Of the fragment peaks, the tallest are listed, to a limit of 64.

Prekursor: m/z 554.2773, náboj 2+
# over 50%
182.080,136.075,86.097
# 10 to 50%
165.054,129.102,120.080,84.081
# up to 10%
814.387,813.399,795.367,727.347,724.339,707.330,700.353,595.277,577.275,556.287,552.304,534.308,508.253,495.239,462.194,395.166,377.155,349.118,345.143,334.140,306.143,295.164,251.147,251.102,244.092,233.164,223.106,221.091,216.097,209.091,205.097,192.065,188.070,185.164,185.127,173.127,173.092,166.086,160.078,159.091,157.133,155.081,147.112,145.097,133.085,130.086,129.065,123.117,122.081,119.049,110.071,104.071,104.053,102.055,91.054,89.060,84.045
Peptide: EQHISFALY
Conf.: very high
Calculated monoisotopic mass: 1106.5397 Da | Cleavages seen: 5 of 8 | Order not fixed by the main ion series: E1-H3, F6-A7
Labelled peaks: 84.045 = immonium E-18, 86.097 = immonium L/I, 102.055 = a1, 110.071 = immonium H, 120.080 = immonium F, 136.075 = immonium Y, 157.133 = int AL-28, 182.080 = y1, 185.127 = int AL, 251.147 = int HI, 295.164 = y2, 306.143 = int SFA, 377.155 = b3-18, 395.166 = b3, 508.253 = b4, 577.275 = b5-18, 595.277 = b5, 724.339 = b6-18, 795.367 = b7-18, 813.399 = b7

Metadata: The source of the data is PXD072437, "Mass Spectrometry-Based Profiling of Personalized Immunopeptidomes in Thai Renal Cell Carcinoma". Species: Homo sapiens. The sample: material: kidney tumour tissue; clinical group: renal cell carcinoma; extract: HLA class I immunopeptides (W6/32 immunoprecipitation); fraction: 5. Proteolytic digestion was not part of the sample preparation. Mass spectrometer used: Q Exactive HF.